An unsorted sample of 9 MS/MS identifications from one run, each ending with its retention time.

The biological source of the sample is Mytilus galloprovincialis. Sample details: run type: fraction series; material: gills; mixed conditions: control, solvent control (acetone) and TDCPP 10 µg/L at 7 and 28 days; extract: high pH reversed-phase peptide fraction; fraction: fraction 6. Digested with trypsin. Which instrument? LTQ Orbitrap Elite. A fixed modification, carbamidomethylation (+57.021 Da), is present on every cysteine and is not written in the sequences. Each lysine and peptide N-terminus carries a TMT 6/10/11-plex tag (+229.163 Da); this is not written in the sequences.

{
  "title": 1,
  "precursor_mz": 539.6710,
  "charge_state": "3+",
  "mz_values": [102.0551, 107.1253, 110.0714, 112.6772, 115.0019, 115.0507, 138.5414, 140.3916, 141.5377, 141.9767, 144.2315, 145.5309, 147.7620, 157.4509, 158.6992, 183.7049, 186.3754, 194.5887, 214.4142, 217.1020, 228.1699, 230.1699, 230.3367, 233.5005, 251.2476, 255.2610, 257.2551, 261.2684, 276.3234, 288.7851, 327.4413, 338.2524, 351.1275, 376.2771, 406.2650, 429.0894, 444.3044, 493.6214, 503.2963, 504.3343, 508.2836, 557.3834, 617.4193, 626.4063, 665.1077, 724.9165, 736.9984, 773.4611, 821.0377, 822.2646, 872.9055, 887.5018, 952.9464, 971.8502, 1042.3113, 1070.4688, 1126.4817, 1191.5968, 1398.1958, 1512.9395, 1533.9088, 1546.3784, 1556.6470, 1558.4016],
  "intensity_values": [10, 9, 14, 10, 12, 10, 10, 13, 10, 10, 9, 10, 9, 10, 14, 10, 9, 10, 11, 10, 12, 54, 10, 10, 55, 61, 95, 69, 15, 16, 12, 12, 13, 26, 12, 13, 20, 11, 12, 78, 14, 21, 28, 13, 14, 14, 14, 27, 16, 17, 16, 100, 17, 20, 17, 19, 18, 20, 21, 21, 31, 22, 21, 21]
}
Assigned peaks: 887.5018 -> b6, 504.3343 -> y2, 230.1699 -> intact tag, 617.4193 -> y3, 773.4611 -> b5, 376.2771 -> y1, 557.3834 -> b3, 444.3044 -> b2, 626.4063 -> b4-H2O, 102.0551 -> imm. E
Sequence: ITLSENLIQK (0.99)
Eluted at 145.3 min

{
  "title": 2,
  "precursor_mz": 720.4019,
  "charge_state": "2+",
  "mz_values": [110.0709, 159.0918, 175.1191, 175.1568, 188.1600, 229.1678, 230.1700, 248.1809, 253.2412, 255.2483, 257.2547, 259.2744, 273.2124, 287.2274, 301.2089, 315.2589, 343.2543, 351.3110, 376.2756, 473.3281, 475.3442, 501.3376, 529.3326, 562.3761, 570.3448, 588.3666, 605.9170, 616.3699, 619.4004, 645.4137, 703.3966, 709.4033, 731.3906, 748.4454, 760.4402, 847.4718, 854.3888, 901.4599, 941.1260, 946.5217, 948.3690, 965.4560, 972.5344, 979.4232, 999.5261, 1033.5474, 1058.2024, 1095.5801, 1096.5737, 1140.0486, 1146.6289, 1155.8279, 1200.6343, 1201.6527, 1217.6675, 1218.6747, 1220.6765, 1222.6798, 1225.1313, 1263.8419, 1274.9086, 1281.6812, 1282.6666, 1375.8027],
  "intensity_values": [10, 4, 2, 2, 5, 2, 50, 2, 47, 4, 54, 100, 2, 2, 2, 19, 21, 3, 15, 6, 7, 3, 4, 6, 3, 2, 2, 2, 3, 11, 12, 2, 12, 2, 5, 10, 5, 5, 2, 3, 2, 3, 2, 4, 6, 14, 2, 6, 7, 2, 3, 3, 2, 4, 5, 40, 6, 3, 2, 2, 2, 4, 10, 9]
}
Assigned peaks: 230.1700 -> intact tag, 343.2543 -> b1, 315.2589 -> a1, 376.2756 -> y1, 1033.5474 -> y7-CH4SO, 731.3906 -> b4, 703.3966 -> a4, 645.4137 -> y4-CH4SO, 847.4718 -> y6-CH4SO, 475.3442 -> y2, 562.3761 -> y3, 760.4402 -> y5-CH4SO, 901.4599 -> b6-CH4SO, 159.0918 -> imm. W, 529.3326 -> b2, 965.4560 -> b6, 501.3376 -> a2, 588.3666 -> a3, 616.3699 -> b3
Sequence: LWSDM[+15.9949]SVK (0.99)
Eluted at 117.3 min

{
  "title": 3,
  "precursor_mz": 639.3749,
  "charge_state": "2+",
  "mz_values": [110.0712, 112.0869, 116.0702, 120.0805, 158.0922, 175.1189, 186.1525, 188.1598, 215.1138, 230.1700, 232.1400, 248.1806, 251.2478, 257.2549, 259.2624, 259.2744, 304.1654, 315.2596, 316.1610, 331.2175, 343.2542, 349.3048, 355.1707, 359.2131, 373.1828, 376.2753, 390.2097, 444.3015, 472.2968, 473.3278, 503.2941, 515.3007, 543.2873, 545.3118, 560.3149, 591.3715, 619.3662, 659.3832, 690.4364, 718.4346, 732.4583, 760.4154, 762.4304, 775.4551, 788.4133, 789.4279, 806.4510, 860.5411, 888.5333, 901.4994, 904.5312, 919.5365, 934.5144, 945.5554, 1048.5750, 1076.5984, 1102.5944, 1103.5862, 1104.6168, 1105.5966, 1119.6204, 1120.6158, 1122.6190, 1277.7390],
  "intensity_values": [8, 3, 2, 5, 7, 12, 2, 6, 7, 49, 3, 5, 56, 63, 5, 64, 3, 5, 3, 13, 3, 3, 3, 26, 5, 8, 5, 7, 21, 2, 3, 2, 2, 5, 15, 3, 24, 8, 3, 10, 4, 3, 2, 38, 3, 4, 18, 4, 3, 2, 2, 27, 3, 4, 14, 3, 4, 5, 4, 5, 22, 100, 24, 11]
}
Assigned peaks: 230.1700 -> intact tag, 775.4551 -> b5, 919.5365 -> y9, 359.2131 -> b1, 619.3662 -> b3, 472.2968 -> b2, 806.4510 -> y8, 560.3149 -> y6, 331.2175 -> a1, 175.1189 -> y1, 1277.7390 -> precursor, 718.4346 -> b4, 659.3832 -> y7, 158.0922 -> y1-NH3, 215.1138 -> y2-NH3, 444.3015 -> a2, 120.0805 -> imm. F, 390.2097 -> y4, 373.1828 -> y4-NH3, 789.4279 -> y8-NH3, 945.5554 -> b7, 860.5411 -> a6, 888.5333 -> b6, 304.1654 -> internal FVG, 112.0869 -> imm. R-NH3, 232.1400 -> y2, 591.3715 -> a3, 316.1610 -> y3-NH3, 503.2941 -> y5, 690.4364 -> a4, 543.2873 -> y6-NH3
Sequence: EIFVGIGTGR (0.99)
Eluted at 129.2 min

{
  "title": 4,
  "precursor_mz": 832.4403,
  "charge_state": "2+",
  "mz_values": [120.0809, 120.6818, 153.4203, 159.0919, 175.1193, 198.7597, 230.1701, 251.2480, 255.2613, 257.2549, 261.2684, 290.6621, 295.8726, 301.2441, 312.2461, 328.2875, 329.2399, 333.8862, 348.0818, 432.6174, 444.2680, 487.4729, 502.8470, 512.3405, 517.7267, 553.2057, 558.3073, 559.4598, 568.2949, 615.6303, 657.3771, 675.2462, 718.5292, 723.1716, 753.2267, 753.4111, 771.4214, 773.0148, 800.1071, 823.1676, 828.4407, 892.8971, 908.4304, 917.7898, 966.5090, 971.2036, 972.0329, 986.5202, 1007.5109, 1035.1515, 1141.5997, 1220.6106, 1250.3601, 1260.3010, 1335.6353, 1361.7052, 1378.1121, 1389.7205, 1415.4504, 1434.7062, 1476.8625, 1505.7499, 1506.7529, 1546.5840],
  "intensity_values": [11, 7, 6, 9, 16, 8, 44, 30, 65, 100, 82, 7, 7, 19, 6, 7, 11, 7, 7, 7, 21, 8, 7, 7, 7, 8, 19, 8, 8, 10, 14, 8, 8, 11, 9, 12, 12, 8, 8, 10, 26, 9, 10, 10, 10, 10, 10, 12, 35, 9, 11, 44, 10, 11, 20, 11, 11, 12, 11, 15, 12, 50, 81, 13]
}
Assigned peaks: 1220.6106 -> y11, 230.1701 -> intact tag, 1007.5109 -> y9, 828.4407 -> b7, 444.2680 -> b2, 1335.6353 -> y12, 301.2441 -> a1, 558.3073 -> b3, 175.1193 -> y1, 657.3771 -> b4, 753.4111 -> b6-H2O, 771.4214 -> b6, 120.0809 -> imm. F, 1361.7052 -> b11, 329.2399 -> b1, 159.0919 -> imm. W
Sequence: VDNVGGGWTVFQR (0.99)
Eluted at 146.2 min

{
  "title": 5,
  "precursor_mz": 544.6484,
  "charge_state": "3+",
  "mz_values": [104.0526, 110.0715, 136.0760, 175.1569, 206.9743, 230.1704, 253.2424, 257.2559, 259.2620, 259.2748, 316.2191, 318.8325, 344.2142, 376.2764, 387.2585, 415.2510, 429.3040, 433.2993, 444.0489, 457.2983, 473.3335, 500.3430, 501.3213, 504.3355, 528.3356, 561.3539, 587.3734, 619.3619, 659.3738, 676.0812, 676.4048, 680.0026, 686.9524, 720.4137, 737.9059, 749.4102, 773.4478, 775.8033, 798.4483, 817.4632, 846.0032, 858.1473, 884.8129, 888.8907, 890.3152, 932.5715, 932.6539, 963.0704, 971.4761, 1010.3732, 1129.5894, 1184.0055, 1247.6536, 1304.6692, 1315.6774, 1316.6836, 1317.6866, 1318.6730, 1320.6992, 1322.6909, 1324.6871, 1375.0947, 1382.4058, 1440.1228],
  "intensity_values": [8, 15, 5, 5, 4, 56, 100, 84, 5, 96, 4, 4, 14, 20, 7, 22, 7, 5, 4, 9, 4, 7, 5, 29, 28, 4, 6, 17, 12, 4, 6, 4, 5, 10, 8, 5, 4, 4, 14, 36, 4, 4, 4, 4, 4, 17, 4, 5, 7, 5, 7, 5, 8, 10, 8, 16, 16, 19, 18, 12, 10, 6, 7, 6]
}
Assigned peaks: 230.1704 -> intact tag, 817.4632 -> y6, 504.3355 -> y3, 528.3356 -> b3, 415.2510 -> b2, 376.2764 -> y1, 619.3619 -> y4, 798.4483 -> b5-NH3, 344.2142 -> b1, 659.3738 -> b4, 720.4137 -> y5, 104.0526 -> imm. M, 387.2585 -> a2, 500.3430 -> a3, 433.2993 -> y2, 316.2191 -> a1
Sequence: NALMRPTDAGK (0.99)
Eluted at 70.0 min

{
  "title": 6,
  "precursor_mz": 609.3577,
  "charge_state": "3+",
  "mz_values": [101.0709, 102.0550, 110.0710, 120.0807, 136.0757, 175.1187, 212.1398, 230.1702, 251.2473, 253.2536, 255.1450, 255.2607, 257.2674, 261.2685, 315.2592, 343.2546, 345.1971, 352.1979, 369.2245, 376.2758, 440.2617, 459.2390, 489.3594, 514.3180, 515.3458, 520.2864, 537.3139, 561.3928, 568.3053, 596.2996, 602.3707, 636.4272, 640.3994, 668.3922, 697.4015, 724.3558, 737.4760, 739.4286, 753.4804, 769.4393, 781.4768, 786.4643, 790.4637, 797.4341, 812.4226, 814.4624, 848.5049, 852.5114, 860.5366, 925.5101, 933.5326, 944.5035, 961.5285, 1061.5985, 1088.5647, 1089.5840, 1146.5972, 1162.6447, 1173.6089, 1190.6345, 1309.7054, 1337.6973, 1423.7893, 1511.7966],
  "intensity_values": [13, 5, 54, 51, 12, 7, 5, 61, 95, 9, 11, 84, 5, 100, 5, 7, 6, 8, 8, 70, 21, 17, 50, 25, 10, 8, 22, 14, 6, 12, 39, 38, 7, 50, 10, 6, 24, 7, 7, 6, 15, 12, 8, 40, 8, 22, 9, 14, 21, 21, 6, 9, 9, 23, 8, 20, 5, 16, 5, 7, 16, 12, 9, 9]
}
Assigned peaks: 376.2758 -> y1, 230.1702 -> intact tag, 120.0807 -> imm. F, 668.3922 -> b4-NH3, 489.3594 -> y2, 797.4341 -> b5-NH3, 636.4272 -> y3, 737.4760 -> y4, 1061.5985 -> a7, 814.4624 -> b5, 1089.5840 -> b7, 1309.7054 -> y9-H2O, 1162.6447 -> a8, 101.0709 -> imm. Q, 786.4643 -> a5, 1337.6973 -> b9, 961.5285 -> b6, 848.5049 -> y5-NH3, 944.5035 -> b6-NH3, 1190.6345 -> b8, 343.2546 -> b1, 933.5326 -> a6, 1173.6089 -> b8-NH3, 315.2592 -> a1, 102.0550 -> imm. E
Sequence: IRGEEFQTFIK (0.99)
Eluted at 124.2 min

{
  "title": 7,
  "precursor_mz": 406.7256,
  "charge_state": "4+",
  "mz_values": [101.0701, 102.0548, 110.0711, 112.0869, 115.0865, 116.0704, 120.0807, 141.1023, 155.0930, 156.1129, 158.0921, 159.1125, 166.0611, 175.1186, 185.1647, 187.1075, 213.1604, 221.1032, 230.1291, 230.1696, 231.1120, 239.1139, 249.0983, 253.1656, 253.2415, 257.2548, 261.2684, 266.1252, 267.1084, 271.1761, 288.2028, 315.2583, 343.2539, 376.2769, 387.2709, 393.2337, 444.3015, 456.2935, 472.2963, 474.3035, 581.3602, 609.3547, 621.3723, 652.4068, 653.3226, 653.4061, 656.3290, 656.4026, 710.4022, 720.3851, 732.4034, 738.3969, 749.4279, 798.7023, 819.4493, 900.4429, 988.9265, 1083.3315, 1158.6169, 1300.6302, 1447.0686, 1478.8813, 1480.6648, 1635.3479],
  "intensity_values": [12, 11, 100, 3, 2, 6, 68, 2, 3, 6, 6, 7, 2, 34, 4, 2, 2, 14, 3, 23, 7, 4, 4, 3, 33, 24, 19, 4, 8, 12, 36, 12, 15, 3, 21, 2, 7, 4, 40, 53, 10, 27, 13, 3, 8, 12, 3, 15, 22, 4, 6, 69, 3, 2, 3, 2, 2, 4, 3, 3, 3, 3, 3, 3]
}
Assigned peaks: 110.0711 -> imm. H, 738.3969 -> b4, 120.0807 -> imm. F, 474.3035 -> y4, 472.2963 -> b2, 288.2028 -> y2, 175.1186 -> y1, 609.3547 -> b3, 230.1696 -> intact tag, 710.4022 -> a4, 387.2709 -> y3, 343.2539 -> b1, 621.3723 -> y5, 101.0701 -> imm. Q, 271.1761 -> y2-NH3, 315.2583 -> a1, 102.0548 -> imm. E, 581.3602 -> a3, 267.1084 -> internal EH, 444.3015 -> a2, 159.1125 -> internal SV-CO, 732.4034 -> y6-NH3, 158.0921 -> y1-NH3, 185.1647 -> internal VI-CO, 249.0983 -> internal EH-H2O, 266.1252 -> internal HQ, 720.3851 -> b4-H2O, 456.2935 -> y4-H2O, 239.1139 -> internal EH-CO, 749.4279 -> y6, 112.0869 -> imm. R-NH3, 187.1075 -> internal SV, 213.1604 -> internal VI
Sequence: IEHEHQFSVIR (0.99)
Eluted at 66.7 min

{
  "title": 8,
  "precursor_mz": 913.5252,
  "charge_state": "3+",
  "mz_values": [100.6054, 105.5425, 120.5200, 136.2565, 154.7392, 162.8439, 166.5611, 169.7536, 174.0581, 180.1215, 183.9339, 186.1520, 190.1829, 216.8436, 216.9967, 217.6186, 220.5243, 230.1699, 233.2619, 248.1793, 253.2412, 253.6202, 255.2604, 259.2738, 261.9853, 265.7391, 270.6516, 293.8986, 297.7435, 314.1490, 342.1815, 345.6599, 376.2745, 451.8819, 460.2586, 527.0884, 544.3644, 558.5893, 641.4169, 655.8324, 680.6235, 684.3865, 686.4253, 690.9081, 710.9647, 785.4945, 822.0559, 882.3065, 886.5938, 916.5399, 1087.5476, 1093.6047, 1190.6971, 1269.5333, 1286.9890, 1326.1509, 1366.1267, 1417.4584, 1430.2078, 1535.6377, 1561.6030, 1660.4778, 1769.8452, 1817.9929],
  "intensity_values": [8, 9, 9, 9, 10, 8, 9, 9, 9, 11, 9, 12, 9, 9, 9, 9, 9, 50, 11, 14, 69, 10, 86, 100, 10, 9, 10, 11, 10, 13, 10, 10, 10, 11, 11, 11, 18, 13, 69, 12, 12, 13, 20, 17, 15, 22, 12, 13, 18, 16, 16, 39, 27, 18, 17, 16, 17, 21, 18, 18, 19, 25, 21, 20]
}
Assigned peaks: 641.4169 -> y4, 230.1699 -> intact tag, 1093.6047 -> y8, 785.4945 -> b5, 686.4253 -> b4, 544.3644 -> y3, 916.5399 -> b6, 460.2586 -> b2, 376.2745 -> y1
Sequence: ETLLVMSGLKDPEPEPPAK (0.99)
Eluted at 154.3 min

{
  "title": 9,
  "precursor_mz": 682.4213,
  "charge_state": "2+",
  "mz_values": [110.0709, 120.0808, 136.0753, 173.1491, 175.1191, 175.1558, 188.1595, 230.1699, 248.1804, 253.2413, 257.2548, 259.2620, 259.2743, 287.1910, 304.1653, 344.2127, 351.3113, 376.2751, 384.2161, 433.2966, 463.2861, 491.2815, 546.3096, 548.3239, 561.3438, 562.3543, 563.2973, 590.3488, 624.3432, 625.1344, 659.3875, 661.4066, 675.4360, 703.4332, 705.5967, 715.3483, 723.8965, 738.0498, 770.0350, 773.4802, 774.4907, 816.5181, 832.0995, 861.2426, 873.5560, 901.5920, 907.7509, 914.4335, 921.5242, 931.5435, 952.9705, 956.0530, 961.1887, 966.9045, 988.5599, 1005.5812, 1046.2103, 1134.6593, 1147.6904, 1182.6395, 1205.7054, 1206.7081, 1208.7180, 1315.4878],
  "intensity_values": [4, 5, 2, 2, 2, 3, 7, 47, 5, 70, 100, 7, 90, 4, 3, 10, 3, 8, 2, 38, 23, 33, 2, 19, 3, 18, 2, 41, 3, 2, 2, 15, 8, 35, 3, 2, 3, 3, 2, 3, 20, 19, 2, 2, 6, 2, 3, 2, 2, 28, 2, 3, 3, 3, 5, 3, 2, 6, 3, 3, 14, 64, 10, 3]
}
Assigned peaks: 230.1699 -> intact tag, 590.3488 -> b4, 433.2966 -> y2, 703.4332 -> b5, 491.2815 -> b3, 931.5435 -> b7, 463.2861 -> a3, 774.4907 -> y5, 816.5181 -> b6, 548.3239 -> y3, 562.3543 -> a4, 661.4066 -> y4, 344.2127 -> b2, 675.4360 -> a5, 376.2751 -> y1, 873.5560 -> y6, 120.0808 -> imm. F, 988.5599 -> b8, 287.1910 -> b1, 304.1653 -> internal GFV
Sequence: GGFVLIDGK (0.99)
Eluted at 138.4 min